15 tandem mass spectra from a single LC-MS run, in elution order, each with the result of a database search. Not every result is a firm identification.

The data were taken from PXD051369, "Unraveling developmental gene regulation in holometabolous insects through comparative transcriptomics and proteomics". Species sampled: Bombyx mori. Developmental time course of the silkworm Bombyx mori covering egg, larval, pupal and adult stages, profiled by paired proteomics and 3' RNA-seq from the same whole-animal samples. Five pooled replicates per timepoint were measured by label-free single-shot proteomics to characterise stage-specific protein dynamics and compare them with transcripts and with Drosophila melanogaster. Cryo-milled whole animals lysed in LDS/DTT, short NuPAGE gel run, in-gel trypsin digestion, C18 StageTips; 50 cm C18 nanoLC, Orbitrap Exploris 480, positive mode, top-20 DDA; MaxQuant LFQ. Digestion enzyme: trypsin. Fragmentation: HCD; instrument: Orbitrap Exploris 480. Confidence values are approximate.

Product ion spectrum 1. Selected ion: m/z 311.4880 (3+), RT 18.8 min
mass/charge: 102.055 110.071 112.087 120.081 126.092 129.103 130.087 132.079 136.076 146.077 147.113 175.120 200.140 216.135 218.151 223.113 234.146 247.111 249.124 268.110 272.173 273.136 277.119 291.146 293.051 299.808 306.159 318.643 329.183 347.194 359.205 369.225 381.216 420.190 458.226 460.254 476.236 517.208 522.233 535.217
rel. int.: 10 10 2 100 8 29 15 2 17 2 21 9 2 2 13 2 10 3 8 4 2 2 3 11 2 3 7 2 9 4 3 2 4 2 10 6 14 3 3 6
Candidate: (+42.01)-KHEDFSK (fairly high, 85%)
Peaks accounted for:
m/z 147.113: y1
m/z 234.146: y2
m/z 381.216: y3
m/z 129.103: y1-H2O
m/z 130.087: y1-NH3
m/z 216.135: y2-H2O
m/z 291.146: b2-NH3
m/z 146.077: b2-NH3^2
m/z 420.190: b3-NH3
m/z 535.217: b4-NH3
m/z 268.110: b4-NH3^2
m/z 102.055: E immonium
m/z 110.071: H immonium
m/z 120.081: F immonium

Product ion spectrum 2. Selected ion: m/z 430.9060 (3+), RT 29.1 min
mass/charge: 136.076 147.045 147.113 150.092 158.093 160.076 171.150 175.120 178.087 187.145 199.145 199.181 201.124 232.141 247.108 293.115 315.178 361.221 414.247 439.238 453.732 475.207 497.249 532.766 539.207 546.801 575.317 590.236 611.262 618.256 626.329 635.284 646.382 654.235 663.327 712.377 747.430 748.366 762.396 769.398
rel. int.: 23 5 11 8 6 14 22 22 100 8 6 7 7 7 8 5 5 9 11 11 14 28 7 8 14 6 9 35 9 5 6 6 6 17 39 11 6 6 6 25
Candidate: (+42.01)-RGPVGRPDAPAR (very low, 35%)
Peaks accounted for:
m/z 175.120: y1
m/z 414.247: y4
m/z 626.329: y6
m/z 546.801: y11^2
m/z 439.238: b8^2
m/z 158.093: y1-NH3

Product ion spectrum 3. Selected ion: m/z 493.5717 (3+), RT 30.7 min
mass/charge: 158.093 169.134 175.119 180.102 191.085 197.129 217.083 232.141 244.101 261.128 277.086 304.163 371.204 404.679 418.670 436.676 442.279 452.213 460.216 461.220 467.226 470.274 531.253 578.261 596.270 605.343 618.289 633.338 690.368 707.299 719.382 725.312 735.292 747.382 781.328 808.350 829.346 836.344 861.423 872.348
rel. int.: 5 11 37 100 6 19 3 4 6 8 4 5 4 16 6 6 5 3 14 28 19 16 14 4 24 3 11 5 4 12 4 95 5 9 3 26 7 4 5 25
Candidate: DRVVYGGNSAD(-18.01)STR (low, 40%); else DRVVYGGNSADST(-18.01)R (very low, 30%); else DRVVYGGNSADS(-18.01)TR (very low, 20%)
The site of the modification is ambiguous.
Peaks accounted for, taking the likeliest candidate:
m/z 175.119: y1
m/z 460.216: y4
m/z 531.253: y5
m/z 618.289: y6
m/z 371.204: b3
m/z 470.274: b4
m/z 633.338: b5
m/z 747.382: b7
m/z 861.423: b8
m/z 158.093: y1-NH3
m/z 829.346: y9-NH3
m/z 442.279: a4
m/z 605.343: a5
m/z 719.382: a7

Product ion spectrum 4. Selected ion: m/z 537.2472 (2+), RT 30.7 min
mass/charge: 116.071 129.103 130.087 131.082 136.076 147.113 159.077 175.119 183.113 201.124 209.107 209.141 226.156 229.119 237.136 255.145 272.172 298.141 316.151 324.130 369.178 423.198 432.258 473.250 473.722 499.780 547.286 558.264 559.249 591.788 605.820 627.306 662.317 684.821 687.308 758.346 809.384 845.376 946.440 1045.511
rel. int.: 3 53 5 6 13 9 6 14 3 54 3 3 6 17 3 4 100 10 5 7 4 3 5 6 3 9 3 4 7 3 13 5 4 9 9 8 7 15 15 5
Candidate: DLSAQGN(+0.98)DPR (fairly high, 90%)
Peaks accounted for:
m/z 175.119: y1
m/z 272.172: y2
m/z 559.249: y5
m/z 687.308: y6
m/z 758.346: y7
m/z 845.376: y8
m/z 229.119: b2
m/z 316.151: b3
m/z 255.145: y2-NH3
m/z 298.141: b3-H2O
m/z 369.178: b4-H2O
m/z 201.124: a2
m/z 131.082: int SA-CO
m/z 159.077: int SA

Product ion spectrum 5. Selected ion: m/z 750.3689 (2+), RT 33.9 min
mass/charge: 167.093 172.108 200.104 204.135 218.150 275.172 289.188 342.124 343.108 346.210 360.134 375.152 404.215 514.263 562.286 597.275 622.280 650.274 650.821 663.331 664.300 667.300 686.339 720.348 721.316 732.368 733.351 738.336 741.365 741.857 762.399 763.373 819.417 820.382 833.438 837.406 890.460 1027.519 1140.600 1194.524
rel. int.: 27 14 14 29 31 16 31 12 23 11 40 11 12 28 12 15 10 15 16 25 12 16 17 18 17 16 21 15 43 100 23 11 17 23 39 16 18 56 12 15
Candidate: QAC(+57.02)IH(+57.02)AVTGTDAAK (medium, 75%)
Peaks accounted for:
m/z 218.150: y2
m/z 289.188: y3
m/z 404.215: y4
m/z 562.286: y6
m/z 663.331: y7
m/z 762.399: y8
m/z 833.438: y9
m/z 1027.519: y10
m/z 514.263: y10^2
m/z 1140.600: y11
m/z 650.821: y12^2
m/z 686.339: y13^2
m/z 200.104: b2
m/z 360.134: b3
m/z 667.300: b5
m/z 738.336: b6
m/z 837.406: b7
m/z 342.124: b3-H2O
m/z 343.108: b3-NH3
m/z 650.274: b5-NH3
m/z 721.316: b6-NH3
m/z 820.382: b7-NH3
m/z 1194.524: b11-NH3
m/z 597.275: b11-H2O^2
m/z 172.108: a2
m/z 741.365: parent-H2O^2
m/z 741.857: parent-NH3^2
m/z 375.152: int TGTD

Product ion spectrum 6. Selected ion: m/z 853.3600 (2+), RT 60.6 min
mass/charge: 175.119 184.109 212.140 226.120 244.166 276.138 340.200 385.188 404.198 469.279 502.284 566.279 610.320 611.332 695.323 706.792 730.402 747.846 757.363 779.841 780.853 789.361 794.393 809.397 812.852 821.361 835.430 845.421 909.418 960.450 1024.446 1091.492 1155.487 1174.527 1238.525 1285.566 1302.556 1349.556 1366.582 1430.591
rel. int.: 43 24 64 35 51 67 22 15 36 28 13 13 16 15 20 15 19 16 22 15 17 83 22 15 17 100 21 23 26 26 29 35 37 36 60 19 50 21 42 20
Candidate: MKQM(+31.99)MDDVEM(+15.99)MIR (medium, 80%); else M(+31.99)KQMMDDVEMM(+15.99)IR (very low, 5%)
The site of the modification is ambiguous.
Peaks accounted for, taking the likeliest candidate:
m/z 175.119: y1
m/z 566.279: y4
m/z 695.323: y5
m/z 794.393: y6
m/z 909.418: y7
m/z 1024.446: y8
m/z 1155.487: y9
m/z 502.284: y4-CH4SO
m/z 845.421: y7-CH4SO
m/z 960.450: y8-CH4SO
m/z 1091.492: y9-CH4SO
m/z 821.361: parent-CH4SO^2

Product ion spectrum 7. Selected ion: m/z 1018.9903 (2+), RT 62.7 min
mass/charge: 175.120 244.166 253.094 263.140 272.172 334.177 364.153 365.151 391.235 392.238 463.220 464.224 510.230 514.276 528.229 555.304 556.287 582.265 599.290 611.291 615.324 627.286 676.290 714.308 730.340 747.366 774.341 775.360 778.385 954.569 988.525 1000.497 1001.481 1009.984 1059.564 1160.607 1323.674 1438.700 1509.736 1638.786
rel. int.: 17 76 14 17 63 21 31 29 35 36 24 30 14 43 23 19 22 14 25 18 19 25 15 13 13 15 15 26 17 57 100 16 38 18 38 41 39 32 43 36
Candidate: (+42.01)-NNKEADYTAPIYTPQNR (fairly high, 85%)
Peaks accounted for:
m/z 175.120: y1
m/z 514.276: y4
m/z 615.324: y5
m/z 778.385: y6
m/z 988.525: y8
m/z 1059.564: y9
m/z 1160.607: y10
m/z 1323.674: y11
m/z 1438.700: y12
m/z 1509.736: y13
m/z 1638.786: y14
m/z 714.308: b6
m/z 253.094: b2-H2O
m/z 510.230: b4-H2O
m/z 1009.984: parent-H2O^2

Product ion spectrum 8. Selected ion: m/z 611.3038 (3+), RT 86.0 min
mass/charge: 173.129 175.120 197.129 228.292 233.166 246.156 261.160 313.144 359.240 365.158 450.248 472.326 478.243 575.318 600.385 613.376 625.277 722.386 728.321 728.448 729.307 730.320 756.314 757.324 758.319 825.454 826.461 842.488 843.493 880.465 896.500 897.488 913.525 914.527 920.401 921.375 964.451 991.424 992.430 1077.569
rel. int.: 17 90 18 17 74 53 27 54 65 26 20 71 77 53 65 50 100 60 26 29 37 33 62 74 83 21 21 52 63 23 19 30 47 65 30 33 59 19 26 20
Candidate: RGEIM(+15.99)MYANQQLLAR, carrying a sodium ion in place of a proton (+21.982 Da) at an undetermined site (fairly high, 90%)
Peaks accounted for:
m/z 175.120: y1
m/z 246.156: y2
m/z 359.240: y3
m/z 472.326: y4
m/z 600.385: y5
m/z 728.448: y6
m/z 842.488: y7
m/z 913.525: y8
m/z 365.158: b3
m/z 478.243: b4
m/z 625.277: b5
m/z 313.144: b5^2
m/z 756.314: b6
m/z 825.454: y7-NH3
m/z 896.500: y8-NH3
m/z 728.321: b12-H2O^2
m/z 450.248: a4
m/z 826.461: y7-NH3 isotope

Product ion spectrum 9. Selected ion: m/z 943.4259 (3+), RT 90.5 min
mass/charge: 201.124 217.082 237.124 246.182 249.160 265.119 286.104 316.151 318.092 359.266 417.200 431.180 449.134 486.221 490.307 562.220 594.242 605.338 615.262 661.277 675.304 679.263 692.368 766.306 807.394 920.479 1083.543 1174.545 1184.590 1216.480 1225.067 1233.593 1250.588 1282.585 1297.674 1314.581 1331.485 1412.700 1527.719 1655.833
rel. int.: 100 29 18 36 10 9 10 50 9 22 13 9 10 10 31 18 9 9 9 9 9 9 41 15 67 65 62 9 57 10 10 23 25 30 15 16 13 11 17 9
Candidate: TVDTSEM(+15.99)VM(+31.99)MKDDLTYLDSDMLVK (low, 40%); else TVDTSEMVM(+31.99)M(+15.99)KDDLTYLDSDMLVK (very low, 25%); else TVDTSEM(+15.99)VMM(+31.99)KDDLTYLDSDMLVK (very low, 25%)
The site of the modification is ambiguous.
Peaks accounted for, taking the likeliest candidate:
m/z 246.182: y2
m/z 359.266: y3
m/z 490.307: y4
m/z 605.338: y5
m/z 692.368: y6
m/z 807.394: y7
m/z 920.479: y8
m/z 1083.543: y9
m/z 1184.590: y10
m/z 1297.674: y11
m/z 1412.700: y12
m/z 1527.719: y13
m/z 1655.833: y14
m/z 1314.581: y22^2
m/z 201.124: b2
m/z 316.151: b3
m/z 417.200: b4
m/z 766.306: b13^2
m/z 1282.585: y22-CH4SO^2
m/z 486.221: b5-H2O
m/z 615.262: b6-H2O
m/z 217.082: int DT
m/z 237.124: int TY-CO
m/z 265.119: int TY
m/z 318.092: int DSD
m/z 431.180: int LDSD
m/z 449.134: int DSDM

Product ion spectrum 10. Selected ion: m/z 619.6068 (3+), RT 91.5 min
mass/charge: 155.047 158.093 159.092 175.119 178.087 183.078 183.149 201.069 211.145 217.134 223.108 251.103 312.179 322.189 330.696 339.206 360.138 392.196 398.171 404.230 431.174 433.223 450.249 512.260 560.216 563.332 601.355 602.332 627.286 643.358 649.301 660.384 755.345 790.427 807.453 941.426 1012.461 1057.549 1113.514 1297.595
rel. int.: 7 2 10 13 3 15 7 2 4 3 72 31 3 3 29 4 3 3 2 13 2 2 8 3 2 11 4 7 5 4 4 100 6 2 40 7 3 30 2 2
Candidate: (+26.02)-M(+15.99)WAEPSTAWQDAEHR (very low, 30%); else (+26.02)-MW(+15.99)AEPSTAWQDAEHR (very low, 5%)
The site of the modification is ambiguous.
Peaks accounted for, taking the likeliest candidate:
m/z 175.119: y1
m/z 312.179: y2
m/z 512.260: y4
m/z 627.286: y5
m/z 755.345: y6
m/z 941.426: y7
m/z 1012.461: y8
m/z 1113.514: y9
m/z 1297.595: y11
m/z 649.301: y11^2
m/z 360.138: b2
m/z 431.174: b3
m/z 560.216: b4
m/z 158.093: y1-NH3
m/z 159.092: W immonium

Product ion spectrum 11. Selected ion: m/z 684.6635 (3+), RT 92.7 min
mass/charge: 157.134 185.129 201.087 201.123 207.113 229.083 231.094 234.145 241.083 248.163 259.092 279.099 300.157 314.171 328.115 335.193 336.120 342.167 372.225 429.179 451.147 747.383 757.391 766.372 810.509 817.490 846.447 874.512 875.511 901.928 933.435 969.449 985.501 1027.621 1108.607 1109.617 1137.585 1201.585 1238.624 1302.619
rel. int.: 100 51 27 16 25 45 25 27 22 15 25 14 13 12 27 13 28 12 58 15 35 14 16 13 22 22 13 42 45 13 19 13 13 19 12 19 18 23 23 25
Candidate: LADGYDLTSELDKM(+15.99)FSTK via the M+2 peak (fairly high, 90%)
Peaks accounted for:
m/z 248.163: y2
m/z 335.193: y3
m/z 757.391: y6
m/z 985.501: y8
m/z 1201.585: y10
m/z 1302.619: y11
m/z 933.435: y16^2
m/z 185.129: b2
m/z 300.157: b3
m/z 901.928: b16^2
m/z 1137.585: y10-CH4SO
m/z 1238.624: y11-CH4SO
m/z 157.134: a2
m/z 336.120: int DGY
m/z 451.147: int DGYD

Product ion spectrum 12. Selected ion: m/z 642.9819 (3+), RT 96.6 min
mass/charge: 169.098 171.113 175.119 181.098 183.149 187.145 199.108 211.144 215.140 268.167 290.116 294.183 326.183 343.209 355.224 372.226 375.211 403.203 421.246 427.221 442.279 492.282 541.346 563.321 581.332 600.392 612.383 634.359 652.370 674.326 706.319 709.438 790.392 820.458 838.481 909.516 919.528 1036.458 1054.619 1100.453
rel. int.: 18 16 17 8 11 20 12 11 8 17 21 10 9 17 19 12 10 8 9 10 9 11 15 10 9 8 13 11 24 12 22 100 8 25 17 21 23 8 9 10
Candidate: TGMLLPTLDMTM(+15.99)MK(+57.02)DR (very low, 10%); else TGMLLPTLDMTMM(+15.99)K(+57.02)DR (very low, 10%); else TGMLLPTLDM(+15.99)TMMK(+57.02)DR (very low, 10%)
The site of the modification is ambiguous.
Peaks accounted for, taking the likeliest candidate:
m/z 175.119: y1
m/z 1100.453: y8
m/z 706.319: y11^2
m/z 290.116: b3
m/z 403.203: b4
m/z 790.392: y6-CH4SO
m/z 1036.458: y8-CH4SO
m/z 674.326: y11-CH4SO^2

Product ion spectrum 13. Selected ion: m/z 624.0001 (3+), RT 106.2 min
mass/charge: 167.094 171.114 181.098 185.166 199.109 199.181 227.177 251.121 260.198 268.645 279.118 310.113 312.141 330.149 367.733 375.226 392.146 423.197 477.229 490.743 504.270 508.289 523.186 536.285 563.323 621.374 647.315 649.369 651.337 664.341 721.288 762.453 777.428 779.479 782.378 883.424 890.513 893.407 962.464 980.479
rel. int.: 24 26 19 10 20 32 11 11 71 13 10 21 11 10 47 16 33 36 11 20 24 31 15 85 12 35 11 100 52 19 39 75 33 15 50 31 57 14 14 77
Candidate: (+57.02)-LLDHILQPTMFEDIK (very low, 35%); else LLDH(+57.02)ILQPTMFEDIK (very low, 35%)
The site of the modification is ambiguous.
Peaks accounted for, taking the likeliest candidate:
m/z 260.198: y2
m/z 375.226: y3
m/z 504.270: y4
m/z 651.337: y5
m/z 782.378: y6
m/z 883.424: y7
m/z 980.479: y8
m/z 490.743: y8^2
m/z 171.114: b1
m/z 536.285: b4
m/z 268.645: b4^2
m/z 649.369: b5
m/z 762.453: b6
m/z 890.513: b7
m/z 962.464: y8-H2O
m/z 508.289: a4
m/z 621.374: a5
m/z 181.098: int PT-H2O
m/z 199.109: int PT
m/z 199.181: int IL-CO
m/z 227.177: int IL
m/z 251.121: int MF-CO
m/z 279.118: int MF
m/z 312.141: int PTM-H2O
m/z 330.149: int PTM
m/z 392.146: int FED
m/z 523.186: int MFED
m/z 721.288: int PTMFED

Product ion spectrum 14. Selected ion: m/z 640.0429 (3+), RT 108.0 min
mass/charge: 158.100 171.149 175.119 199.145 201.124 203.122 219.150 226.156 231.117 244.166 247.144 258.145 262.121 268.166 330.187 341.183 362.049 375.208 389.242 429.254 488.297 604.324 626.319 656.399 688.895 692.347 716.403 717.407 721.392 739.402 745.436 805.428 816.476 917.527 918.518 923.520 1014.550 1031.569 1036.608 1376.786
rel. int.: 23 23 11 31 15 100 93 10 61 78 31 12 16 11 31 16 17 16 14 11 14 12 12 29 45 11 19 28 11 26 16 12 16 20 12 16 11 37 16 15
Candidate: MVVVLPDKID(-18.01)GLPAVLEK (low, 40%)
Peaks accounted for:
m/z 389.242: y3
m/z 656.399: y6
m/z 923.520: y9
m/z 1036.608: y10
m/z 1376.786: y13
m/z 688.895: y13^2
m/z 745.436: y14^2
m/z 231.117: b2
m/z 330.187: b3
m/z 429.254: b4
m/z 258.145: y2-H2O
m/z 203.122: a2
m/z 268.166: int GLP
m/z 341.183: int PDK

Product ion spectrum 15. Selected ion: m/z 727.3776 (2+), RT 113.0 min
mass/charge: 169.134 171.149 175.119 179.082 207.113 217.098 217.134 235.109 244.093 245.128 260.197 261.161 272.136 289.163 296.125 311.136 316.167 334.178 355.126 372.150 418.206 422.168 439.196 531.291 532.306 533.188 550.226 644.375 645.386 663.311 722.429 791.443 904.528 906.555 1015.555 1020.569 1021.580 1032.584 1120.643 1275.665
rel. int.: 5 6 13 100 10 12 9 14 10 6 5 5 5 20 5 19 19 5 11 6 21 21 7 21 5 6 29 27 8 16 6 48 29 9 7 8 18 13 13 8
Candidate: no reliable match